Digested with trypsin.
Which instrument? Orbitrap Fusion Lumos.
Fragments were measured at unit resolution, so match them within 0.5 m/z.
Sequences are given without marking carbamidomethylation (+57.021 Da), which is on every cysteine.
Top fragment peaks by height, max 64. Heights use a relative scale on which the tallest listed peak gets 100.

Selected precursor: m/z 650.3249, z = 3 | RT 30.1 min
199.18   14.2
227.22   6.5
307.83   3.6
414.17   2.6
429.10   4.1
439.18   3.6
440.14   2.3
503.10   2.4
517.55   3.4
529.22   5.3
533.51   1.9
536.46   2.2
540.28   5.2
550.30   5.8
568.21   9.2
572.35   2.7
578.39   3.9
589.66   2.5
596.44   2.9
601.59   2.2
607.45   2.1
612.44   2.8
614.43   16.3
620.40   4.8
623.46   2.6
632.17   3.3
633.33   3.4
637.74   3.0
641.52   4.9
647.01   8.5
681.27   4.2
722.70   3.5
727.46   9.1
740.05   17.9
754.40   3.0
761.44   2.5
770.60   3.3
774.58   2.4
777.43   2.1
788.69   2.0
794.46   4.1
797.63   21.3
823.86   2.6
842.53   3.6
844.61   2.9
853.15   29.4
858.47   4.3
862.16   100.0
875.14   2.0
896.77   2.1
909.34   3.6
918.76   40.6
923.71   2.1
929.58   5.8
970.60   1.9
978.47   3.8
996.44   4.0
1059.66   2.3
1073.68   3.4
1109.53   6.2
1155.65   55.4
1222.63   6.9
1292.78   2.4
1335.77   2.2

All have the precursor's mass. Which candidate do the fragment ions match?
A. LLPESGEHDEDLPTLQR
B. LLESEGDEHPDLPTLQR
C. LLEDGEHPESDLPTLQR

C

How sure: 0.99
Fragment matches: a2 199.18; b2 227.22; y5(2+) 307.83; y10(2+) 578.39; y5-H2O 596.44; y5 614.43; y11(2+) 647.01; y6 727.46; y13(2+) 740.05; b7 794.46; y14(2+) 797.63; b15(2+) 823.86; y7 842.53; y15-H2O(2+) 853.15; y15(2+) 862.16; y16(2+) 918.76; y8 929.58; y10 1155.65; b11 1222.63; y11 1292.78; b12 1335.77